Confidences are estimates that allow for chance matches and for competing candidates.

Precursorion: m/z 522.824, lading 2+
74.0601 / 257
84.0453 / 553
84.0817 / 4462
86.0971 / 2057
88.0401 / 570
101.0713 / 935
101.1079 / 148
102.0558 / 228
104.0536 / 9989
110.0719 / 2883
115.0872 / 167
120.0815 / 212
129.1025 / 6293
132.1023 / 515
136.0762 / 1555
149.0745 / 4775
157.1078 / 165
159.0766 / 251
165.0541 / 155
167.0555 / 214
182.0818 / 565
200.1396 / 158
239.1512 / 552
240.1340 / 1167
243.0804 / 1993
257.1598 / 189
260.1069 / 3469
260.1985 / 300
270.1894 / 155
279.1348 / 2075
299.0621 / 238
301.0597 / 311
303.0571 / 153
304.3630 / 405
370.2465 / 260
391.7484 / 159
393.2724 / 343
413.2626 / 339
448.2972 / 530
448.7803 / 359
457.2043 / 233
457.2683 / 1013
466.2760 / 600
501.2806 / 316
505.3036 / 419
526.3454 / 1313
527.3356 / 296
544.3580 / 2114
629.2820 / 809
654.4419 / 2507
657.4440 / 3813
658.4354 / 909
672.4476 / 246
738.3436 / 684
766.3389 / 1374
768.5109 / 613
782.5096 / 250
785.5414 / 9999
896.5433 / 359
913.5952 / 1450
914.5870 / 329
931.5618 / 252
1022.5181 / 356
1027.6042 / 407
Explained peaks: y6 (785.54), immonium M (104.05), immonium K-NH3 (84.08), y5 (657.44), b2 (260.11), y4 (544.36), immonium L/I (86.10), b2-NH3 (243.08), y7 (913.60), y4-H2O (526.35), b7^2+ (457.27), immonium Q (101.07), y6-NH3 (768.51), immonium Q-NH3 (84.05), y1 (132.10), y6^2+ (393.27), internal-RQK (413.26), b4 (501.28), y2 (260.20), y4-NH3 (527.34), y3-H2O (370.25), internal-QK (257.16), immonium K (101.11)
Proposed peptides:
  MQKIRQKL (confidence 99%)
Modified residues: none | Theoretical neutral mass: 1043.6274 Da | Explained intensity: 58% | Bonds covered: 6 of 7 | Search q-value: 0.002 | Species: Homo sapiens | Neutral mass: 1043.633 Da | Residues whose order the peaks leave open: R5-Q6

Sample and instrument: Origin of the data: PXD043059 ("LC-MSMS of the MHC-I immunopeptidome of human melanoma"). The biological material was derived from Homo sapiens. Conditions of this sample: extract: MHC class I immunoprecipitated peptides. The peptides were measured without protease digestion. The data come from orbitrap.